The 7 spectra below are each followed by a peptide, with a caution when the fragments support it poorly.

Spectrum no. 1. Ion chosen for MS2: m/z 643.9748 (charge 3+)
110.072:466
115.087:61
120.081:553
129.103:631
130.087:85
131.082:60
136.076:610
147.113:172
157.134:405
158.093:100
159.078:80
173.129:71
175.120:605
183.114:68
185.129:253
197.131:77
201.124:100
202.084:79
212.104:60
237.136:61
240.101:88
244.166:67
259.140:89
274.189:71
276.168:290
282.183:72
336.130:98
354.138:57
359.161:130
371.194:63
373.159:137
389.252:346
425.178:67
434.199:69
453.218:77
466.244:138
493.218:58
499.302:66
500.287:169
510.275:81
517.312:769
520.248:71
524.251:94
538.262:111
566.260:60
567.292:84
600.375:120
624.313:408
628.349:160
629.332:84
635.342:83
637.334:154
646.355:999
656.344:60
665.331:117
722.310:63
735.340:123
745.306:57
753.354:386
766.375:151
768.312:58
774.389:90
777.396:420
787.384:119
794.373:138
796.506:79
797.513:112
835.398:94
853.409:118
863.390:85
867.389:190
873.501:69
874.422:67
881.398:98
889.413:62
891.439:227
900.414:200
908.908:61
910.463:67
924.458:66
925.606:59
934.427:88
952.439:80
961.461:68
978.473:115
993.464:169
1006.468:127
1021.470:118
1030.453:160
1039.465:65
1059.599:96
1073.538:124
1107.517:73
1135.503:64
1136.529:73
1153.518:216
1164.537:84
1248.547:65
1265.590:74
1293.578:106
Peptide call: LAESHVES(fo)ASNMEQLTR
Reliability: 0.50
Competing matches: LAESHVESAS(fo)NMEQLTR, 0.25; LAES(fo)HVESASNMEQLTR, 0.05
Too few site-determining ions to place the modification firmly.
Measured neutral mass: 1928.903 Da
Peak identities under the best match:
ion	m/z
y1	175.120
y2	276.168
y3	389.252
y4	517.312
y5	646.355
y6	777.396
y7	891.439
y8	978.473
y10	1164.537
y11	1293.578
y16(2+)	908.908
b2	185.129
b5	538.262
b6	637.334
b7	766.375
b8	881.398
b9	952.439
b10	1039.465
b11	1153.518
y1-NH3	158.093
y2-NH3	259.140
y4-H2O	499.302
y4-NH3	500.287
y5-H2O	628.349
y5-NH3	629.332
b8-H2O	863.390
b9-H2O	934.427
b10-H2O	1021.470
b11-H2O	1135.503
a2	157.134
a8	853.409
int(AS-CO)	131.082
int(AS)	159.078
int(SN)	202.084
int(HV)	237.136
int(EQL)	371.194
int(AESH)	425.178
Imm-H	110.072

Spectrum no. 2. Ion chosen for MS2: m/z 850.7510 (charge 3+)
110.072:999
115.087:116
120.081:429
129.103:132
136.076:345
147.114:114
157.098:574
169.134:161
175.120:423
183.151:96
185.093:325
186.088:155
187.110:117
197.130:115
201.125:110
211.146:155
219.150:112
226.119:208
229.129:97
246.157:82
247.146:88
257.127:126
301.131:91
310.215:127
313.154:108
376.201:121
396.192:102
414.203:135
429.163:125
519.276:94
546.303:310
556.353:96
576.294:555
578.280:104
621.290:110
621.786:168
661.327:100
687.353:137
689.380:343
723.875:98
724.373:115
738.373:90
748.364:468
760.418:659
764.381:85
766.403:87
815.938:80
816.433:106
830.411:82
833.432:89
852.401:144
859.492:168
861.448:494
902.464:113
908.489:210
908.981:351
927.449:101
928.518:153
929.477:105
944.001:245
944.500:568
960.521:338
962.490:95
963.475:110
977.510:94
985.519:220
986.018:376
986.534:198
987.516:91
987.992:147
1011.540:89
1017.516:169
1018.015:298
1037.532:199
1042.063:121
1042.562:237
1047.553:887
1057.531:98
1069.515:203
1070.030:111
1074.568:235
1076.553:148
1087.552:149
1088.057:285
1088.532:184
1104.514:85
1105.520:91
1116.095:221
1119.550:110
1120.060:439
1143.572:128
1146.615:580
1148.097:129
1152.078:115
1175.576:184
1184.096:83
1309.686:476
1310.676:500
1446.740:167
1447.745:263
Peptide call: SPQTYM(ox)D(-h2o)GLLHYVSVISDNSGLR
Reliability: 0.75
Competing matches: SPQT(-h2o)YM(ox)DGLLHYVSVISDNSGLR, 0.10
Too few site-determining ions to place the modification firmly.
Measured neutral mass: 2549.231 Da
Peak identities under the best match:
ion	m/z
y1	175.120
y5	546.303
y6	661.327
y7	748.364
y8	861.448
y9	960.521
y10	1047.553
y11	1146.615
y12	1309.686
y13	1446.740
y13(2+)	723.875
y20(2+)	1119.550
b2	185.093
b3	313.154
b4	414.203
b10	1104.514
b11(2+)	621.290
y20-CH4SO(2+)	1087.552
b4-H2O	396.192
a2	157.098
Imm-H	110.072
Imm-Y	136.076
b11(2+) isotope	621.786
y13(2+) isotope	724.373
y20-CH4SO(2+) isotope	1088.057
b10 isotope	1105.520
y13 isotope	1447.745

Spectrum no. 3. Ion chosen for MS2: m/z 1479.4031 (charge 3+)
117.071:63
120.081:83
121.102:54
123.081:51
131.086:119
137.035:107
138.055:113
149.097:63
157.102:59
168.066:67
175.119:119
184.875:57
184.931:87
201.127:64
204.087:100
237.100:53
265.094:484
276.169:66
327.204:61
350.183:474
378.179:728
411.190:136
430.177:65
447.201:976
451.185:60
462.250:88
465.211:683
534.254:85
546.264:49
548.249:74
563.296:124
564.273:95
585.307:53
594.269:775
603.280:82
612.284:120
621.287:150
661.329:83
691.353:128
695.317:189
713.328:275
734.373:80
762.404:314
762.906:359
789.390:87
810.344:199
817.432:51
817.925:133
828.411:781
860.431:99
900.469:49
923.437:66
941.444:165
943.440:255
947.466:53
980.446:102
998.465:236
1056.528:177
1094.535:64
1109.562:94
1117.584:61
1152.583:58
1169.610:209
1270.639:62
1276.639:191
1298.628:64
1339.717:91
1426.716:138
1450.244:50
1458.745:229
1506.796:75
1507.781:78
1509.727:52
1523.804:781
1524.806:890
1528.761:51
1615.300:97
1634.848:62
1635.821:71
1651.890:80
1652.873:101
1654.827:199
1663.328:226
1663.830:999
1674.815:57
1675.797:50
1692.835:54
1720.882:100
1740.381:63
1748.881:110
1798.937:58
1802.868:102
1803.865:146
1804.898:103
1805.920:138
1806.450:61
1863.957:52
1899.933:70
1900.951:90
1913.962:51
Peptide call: unassigned
Measured neutral mass: 4435.187 Da

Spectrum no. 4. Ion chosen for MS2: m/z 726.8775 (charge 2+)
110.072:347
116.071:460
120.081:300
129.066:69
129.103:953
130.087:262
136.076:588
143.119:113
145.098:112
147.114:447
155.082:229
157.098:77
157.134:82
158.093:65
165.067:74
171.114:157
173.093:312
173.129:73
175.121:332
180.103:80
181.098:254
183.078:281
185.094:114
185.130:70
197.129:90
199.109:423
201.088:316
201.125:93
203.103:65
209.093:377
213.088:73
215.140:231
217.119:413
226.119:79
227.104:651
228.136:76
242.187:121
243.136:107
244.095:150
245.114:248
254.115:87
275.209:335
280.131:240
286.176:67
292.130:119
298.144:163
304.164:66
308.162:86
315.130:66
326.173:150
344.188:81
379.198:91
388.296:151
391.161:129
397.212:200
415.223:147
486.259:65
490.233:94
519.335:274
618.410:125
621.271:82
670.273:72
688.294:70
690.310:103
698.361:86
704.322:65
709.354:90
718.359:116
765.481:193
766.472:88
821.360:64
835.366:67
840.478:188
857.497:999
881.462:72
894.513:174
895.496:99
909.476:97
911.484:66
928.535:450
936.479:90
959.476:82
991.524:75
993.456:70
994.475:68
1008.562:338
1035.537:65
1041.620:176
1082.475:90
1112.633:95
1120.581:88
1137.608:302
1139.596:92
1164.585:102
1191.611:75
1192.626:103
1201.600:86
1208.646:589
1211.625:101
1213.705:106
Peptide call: (ac)-TTAENEFVMLKK
Reliability: 0.85
PTMs: acetylation on the N-terminus; Precursor error: +5.1 ppm; Measured neutral mass: 1451.740 Da
Peak identities:
ion	m/z
y1	147.114
y2	275.209
y3	388.296
y4	519.335
y5	618.410
y6	765.481
y7	894.513
y8	1008.562
y9	1137.608
y10	1208.646
b2	245.114
b6	688.294
b7	835.366
y1-H2O	129.103
y1-NH3	130.087
y8-NH3	991.524
y9-NH3	1120.581
y10-NH3	1191.611
b2-H2O	227.104
b3-H2O	298.144
b6-H2O	670.273
a1	116.071
a2	217.119
precursor-NH3(2+)	718.359
int(AEN)	315.130
int(NEF)	391.161
int(NEFV)	490.233
Imm-F	120.081

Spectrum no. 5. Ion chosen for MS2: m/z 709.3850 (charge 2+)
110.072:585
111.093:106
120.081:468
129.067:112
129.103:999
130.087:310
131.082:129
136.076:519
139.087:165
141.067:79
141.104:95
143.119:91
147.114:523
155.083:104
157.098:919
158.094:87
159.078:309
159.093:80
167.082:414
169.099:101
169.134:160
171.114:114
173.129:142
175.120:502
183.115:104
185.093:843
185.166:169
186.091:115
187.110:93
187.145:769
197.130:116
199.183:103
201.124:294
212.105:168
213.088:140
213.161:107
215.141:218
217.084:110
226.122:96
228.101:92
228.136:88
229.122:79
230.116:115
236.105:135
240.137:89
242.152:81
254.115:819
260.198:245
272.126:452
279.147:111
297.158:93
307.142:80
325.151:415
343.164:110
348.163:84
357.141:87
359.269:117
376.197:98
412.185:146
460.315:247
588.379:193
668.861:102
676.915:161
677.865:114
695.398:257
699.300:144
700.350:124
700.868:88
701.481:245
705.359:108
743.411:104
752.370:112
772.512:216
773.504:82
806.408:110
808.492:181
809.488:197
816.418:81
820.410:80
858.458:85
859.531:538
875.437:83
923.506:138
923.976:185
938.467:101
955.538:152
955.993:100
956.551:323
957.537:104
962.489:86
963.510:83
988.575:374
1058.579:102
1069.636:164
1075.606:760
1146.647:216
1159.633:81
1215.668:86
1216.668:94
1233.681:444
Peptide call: (ac)-AASASESALQTVIK
Reliability: 0.85
PTMs: acetylation on the N-terminus; Precursor error: +6.6 ppm; Measured neutral mass: 1416.755 Da
Peak identities:
ion	m/z
y1	147.114
y2	260.198
y3	359.269
y4	460.315
y5	588.379
y8	859.531
y9	988.575
y10	1075.606
y11	1146.647
y12	1233.681
b2	185.093
b3	272.126
b4	343.164
y1-H2O	129.103
y1-NH3	130.087
y10-NH3	1058.579
y12-H2O	1215.668
b2-H2O	167.082
b3-H2O	254.115
b4-H2O	325.151
b5-H2O	412.185
b8-H2O	699.300
a2	157.098
precursor-NH3(2+)	700.868
int(ASA-H2O)	212.105
int(ASA)	230.116
y12-H2O isotope	1216.668

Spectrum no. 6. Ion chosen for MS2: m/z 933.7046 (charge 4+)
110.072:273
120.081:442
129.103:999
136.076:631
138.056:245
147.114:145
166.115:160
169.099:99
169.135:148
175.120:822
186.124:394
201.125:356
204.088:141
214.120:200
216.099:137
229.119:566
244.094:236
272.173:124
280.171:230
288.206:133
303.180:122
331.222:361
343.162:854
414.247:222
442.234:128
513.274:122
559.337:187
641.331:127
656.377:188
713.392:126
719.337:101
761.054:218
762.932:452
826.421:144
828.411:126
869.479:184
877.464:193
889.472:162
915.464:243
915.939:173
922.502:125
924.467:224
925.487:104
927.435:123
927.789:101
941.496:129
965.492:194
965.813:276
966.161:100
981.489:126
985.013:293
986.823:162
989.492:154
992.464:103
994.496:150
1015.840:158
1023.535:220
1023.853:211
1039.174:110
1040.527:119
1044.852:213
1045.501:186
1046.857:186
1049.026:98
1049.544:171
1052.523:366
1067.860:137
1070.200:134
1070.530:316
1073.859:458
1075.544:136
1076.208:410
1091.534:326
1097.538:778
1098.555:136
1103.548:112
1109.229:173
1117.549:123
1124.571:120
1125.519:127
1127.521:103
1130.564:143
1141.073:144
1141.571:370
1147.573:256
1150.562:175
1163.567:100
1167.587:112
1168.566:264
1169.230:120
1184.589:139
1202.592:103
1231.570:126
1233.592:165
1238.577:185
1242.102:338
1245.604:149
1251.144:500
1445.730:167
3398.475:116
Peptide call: VENVASSSGPM(ox)RW(diox)WQSQNDVNPVSLQLDLDRR
Reliability: 0.30
Competing matches: VENVASSSGPM(ox)RWW(diox)QSQNDVNPVSLQLDLDRR, 0.30; VENVASSSGPMRW(diox)W(ox)QSQNDVNPVSLQLDLDRR, 0.15
Too few site-determining ions to place the modification firmly.
Measured neutral mass: 3730.789 Da
Peak identities under the best match:
ion	m/z
y1	175.120
y2	331.222
y2(2+)	166.115
y4	559.337
y4(2+)	280.171
y11(2+)	656.377
y12(2+)	713.392
y13(2+)	762.932
y15(2+)	877.464
y16(2+)	941.496
y17(2+)	985.013
y18(2+)	1049.026
y24(3+)	986.823
y25(3+)	1015.840
y26(3+)	1044.852
y27(3+)	1073.859
y28(3+)	1097.538
y29(3+)	1130.564
y30(3+)	1168.566
b2	229.119
b3	343.162
b4	442.234
b5	513.274
b12	1231.570
y18-NH3(2+)	1040.527
y20-H2O(2+)	1242.102
b12-CH4SO	1167.587
a2	201.125

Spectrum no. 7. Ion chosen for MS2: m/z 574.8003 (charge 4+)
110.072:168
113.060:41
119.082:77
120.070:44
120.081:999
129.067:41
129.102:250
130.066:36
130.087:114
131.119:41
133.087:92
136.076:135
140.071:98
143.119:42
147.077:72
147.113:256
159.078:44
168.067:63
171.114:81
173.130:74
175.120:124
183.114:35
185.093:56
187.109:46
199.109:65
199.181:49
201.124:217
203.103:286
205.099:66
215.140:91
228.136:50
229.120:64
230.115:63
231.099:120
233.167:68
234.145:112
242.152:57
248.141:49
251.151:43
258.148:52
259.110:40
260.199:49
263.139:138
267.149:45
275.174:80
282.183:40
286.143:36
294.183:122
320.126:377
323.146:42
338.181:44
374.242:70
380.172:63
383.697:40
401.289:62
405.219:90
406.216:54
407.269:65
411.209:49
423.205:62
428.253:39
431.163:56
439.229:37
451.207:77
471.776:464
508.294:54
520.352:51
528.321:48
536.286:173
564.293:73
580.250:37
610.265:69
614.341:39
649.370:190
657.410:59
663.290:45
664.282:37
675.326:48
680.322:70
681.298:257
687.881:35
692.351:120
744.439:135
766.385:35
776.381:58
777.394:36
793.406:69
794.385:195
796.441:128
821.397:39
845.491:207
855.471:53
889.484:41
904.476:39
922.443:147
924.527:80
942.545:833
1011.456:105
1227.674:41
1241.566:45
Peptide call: TQ(deam)ANHGALQFGDIPTSHLLFK
Reliability: 0.65
Competing matches: TQAN(deam)HGALQFGDIPTSHLLFK, 0.30
Too few site-determining ions to place the modification firmly.
Measured neutral mass: 2295.172 Da
Peak identities under the best match:
ion	m/z
y1	147.113
y2	294.183
y3	407.269
y4	520.352
y5	657.410
y6	744.439
y7	845.491
y8	942.545
y8(2+)	471.776
y9(2+)	528.321
y11	1227.674
y11(2+)	614.341
y12(2+)	687.881
b2	231.099
b6	610.265
b7	681.298
b8	794.385
b9	922.443
b12	1241.566
y1-H2O	129.102
y1-NH3	130.087
y8-H2O	924.527
b7-H2O	663.290
b7-NH3	664.282
b8-H2O	776.381
a2	203.103
a8	766.385
int(GA)	129.067
int(PT-CO)	171.114
int(PT)	199.109
int(DI-CO)	201.124
int(FG)	205.099
int(DI)	229.120
int(LQ)	242.152
int(HL)	251.151
int(GDI)	286.143
int(FGD)	320.126
int(ANH)	323.146
int(ANHG)	380.172
int(TSHL)	439.229
int(PTSHL)	536.286
int(PTSHLL)	649.370
Imm-H	110.072
Imm-F	120.081

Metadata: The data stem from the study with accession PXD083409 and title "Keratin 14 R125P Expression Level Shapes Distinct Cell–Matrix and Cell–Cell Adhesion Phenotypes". Species: Homo sapiens. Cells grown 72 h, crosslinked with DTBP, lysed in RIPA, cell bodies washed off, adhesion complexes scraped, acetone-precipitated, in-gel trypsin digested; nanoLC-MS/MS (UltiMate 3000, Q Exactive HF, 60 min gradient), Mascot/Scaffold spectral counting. Proteins were digested with trypsin. Tandem mass spectra were obtained on Q Exactive HF.